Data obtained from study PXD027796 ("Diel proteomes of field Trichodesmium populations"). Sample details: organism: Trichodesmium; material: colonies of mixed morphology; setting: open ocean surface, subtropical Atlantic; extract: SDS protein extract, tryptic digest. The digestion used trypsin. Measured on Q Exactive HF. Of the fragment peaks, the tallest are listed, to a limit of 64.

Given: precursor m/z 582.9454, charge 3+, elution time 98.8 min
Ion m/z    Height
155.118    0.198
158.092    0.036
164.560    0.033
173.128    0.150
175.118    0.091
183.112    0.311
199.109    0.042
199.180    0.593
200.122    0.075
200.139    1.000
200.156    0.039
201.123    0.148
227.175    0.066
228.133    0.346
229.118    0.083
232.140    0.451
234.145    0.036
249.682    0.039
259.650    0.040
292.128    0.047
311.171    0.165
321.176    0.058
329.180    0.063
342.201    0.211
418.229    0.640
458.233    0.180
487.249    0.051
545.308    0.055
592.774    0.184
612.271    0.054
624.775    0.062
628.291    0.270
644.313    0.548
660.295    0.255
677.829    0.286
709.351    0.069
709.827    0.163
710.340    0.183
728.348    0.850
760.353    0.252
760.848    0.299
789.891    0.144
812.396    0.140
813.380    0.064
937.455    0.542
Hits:
  NLQAAGM[+15.9949]ERDWPEGR selected as M+1, high
Modified residues: oxidation on M7
Bonds covered: 7 of 14
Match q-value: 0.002
Observed mass: 1745.814 Da (M+1 peak)
Residues whose order the peaks leave open: N1-L2, Q3-A4, G6-D10, P12-E13
Assigned peaks:
175.118: y1
232.140: y2
458.233: y4
644.313: y5
624.775: y10++
660.295: y11++
228.133: b2
158.092: y1-NH3
592.774: y10-CH4SO++
628.291: y11-CH4SO++
200.139: a2